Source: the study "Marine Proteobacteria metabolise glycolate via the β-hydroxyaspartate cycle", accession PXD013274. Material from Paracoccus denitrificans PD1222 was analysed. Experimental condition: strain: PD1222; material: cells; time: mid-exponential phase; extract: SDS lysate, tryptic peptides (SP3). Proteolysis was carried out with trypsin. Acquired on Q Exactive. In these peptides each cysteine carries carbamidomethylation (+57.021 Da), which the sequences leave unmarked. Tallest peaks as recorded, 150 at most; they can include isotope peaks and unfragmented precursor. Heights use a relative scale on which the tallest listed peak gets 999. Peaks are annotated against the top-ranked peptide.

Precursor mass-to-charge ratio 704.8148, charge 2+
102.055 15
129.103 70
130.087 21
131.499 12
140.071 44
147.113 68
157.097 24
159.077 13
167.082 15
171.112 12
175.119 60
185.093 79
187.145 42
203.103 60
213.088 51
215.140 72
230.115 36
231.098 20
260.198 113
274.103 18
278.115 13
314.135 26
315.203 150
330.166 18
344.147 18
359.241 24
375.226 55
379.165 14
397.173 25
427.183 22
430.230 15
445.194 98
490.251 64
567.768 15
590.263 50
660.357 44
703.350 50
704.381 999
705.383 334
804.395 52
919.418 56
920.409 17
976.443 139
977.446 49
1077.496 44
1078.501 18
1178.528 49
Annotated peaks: 147.113: y1, 315.203: y3, 430.230: y4, 590.263: y5, 804.395: y7, 919.418: y8, 976.443: y9, 1077.496: y10, 1178.528: y11, 231.098: b2, 129.103: y1-H2O, 130.087: y1-NH3, 213.088: b2-H2O, 314.135: b3-H2O, 102.055: a1, 203.103: a2, 159.077: TG internal, 187.145: TL-CO internal, 215.140: TL internal, 274.103: TGD internal, 330.166: DTL internal, 977.446: y9 13C, 1078.501: y10 13C
Leading candidate: ETTTGDTLCDPAK
Confidence: confident
Next best: -
Monoisotopic mass: 1407.6188 Da; Mass error: -2.6 ppm; Matched intensity: 34%; Bond coverage: 9 of 12; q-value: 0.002; From protein: Elongation factor G (fusA, A1B023); Species: Paracoccus denitrificans; Observed mass: 1407.615 Da; Order taken from the database: E1-T2, T7-L8, P11-A12